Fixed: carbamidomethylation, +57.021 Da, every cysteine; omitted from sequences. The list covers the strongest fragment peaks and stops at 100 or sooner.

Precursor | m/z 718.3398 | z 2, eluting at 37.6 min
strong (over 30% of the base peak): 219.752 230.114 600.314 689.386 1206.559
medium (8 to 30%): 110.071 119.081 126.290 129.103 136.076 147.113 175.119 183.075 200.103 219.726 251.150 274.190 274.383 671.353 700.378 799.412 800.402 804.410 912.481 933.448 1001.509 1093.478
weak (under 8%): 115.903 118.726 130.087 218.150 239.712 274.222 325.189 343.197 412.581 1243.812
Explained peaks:
* 147.113 = y1
* 218.150 = y2
* 689.386 = y7
* 804.410 = y8
* 933.448 = y9
* 1093.478 = y10
* 1206.559 = y11
* 230.114 = b2
* 343.197 = b3
* 129.103 = y1-H2O
* 130.087 = y1-NH3
* 325.189 = b3-H2O
Peptide call: TQLCEDPSSTVAK
Certainty: 0.99
Explained intensity: 37%
Bonds covered: 7 of 12
From protein: SD04017p (Dmel\CG1902, Q7K1M4)
Protein's organism: Drosophila melanogaster

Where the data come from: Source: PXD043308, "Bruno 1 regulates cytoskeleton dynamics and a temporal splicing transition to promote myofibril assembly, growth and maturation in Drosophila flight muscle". Taxon: Drosophila melanogaster. Conditions of this sample: material: flight muscle. Cleavage enzyme: trypsin. Instrument = Q Exactive HF; fragmentation = HCD.